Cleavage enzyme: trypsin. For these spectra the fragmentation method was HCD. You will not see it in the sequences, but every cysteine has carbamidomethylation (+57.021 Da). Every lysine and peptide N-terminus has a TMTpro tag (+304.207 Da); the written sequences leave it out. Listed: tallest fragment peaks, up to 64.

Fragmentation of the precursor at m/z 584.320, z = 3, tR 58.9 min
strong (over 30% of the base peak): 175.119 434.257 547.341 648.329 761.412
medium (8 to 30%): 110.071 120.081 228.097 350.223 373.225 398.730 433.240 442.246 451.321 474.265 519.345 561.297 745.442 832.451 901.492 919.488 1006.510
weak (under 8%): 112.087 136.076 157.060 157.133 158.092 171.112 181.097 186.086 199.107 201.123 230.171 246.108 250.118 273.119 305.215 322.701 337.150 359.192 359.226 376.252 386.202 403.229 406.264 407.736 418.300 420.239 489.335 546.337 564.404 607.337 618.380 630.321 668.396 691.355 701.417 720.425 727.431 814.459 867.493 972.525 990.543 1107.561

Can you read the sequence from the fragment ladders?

With m/z 584.320 and charge 3+, the precursor has a neutral mass of 1749.938 Da.

Here is the y series, read from the C-terminus and starting from water plus a proton (19.018):
y1 175.119: +156.101 = R
y3 403.229: +228.110 = a gap that fits D + L/I, or E + V, or M + P (order open)
y4 474.265: +71.036 = A
y5 561.297: +87.032 = S
y6 648.329: +87.032 = S
y7 761.412: +113.083 = L/I
y8 832.451: +71.039 = A
y10 1006.510: +174.059 = perhaps S + S
y11 1107.561: +101.051 = T
Gap from the last y ion to MH+: 643.38 = an unread stretch

The b ladder begins at 1.007 (a proton) and is read from the N-terminus:
b1 434.257: +433.250 = E with the terminal +304.21
b2 547.341: +113.084 = L/I
b4 745.442: +198.101 = a gap that fits P + T (order open)
b? 990.543: +245.101 = a gap that fits M + N (order open)

b 547.341 plus y 1107.561 differs from the neutral mass plus two protons by 97.05 = P

The steps fix ELPT{174.059}ALSSA{228.110}R, where a mass stands for residues that they leave open. L stands for leucine or isoleucine, which have the same mass.

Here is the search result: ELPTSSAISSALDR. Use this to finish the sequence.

SS accounts for the 174.059 gap (calc. 174.064).
LD accounts for the 228.110 gap (calc. 228.111).
The whole peptide comes to 1749.943 Da, against 1749.938 measured.

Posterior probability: 99%
Fragment ions: imm. R-NH3 (112.087) | y1-NH3 (158.092) | int(PT-CO) (171.112) | y1 (175.119) | int(PT-H2O) (181.097) | int(PT) (199.107) | int(IS) (201.123) | int(SSA-H2O) (228.097) | int(SSA) (246.108) | y2-NH3 (273.119) | whole tag (305.215) | int(SSAI) (359.192) | y3-NH3 (386.202) | y3 (403.229) | a1 (406.264) | b1 (434.257) | y4 (474.265) | a2 (519.345) | b2 (547.341) | y5 (561.297) | y6-H2O (630.321) | y6 (648.329) | b4-H2O (727.431) | b4 (745.442) | y7 (761.412) | b5-H2O (814.459) | y8 (832.451) | b6-H2O (901.492) | b7-H2O (972.525) | b7 (990.543) | y10 (1006.510) | y11 (1107.561)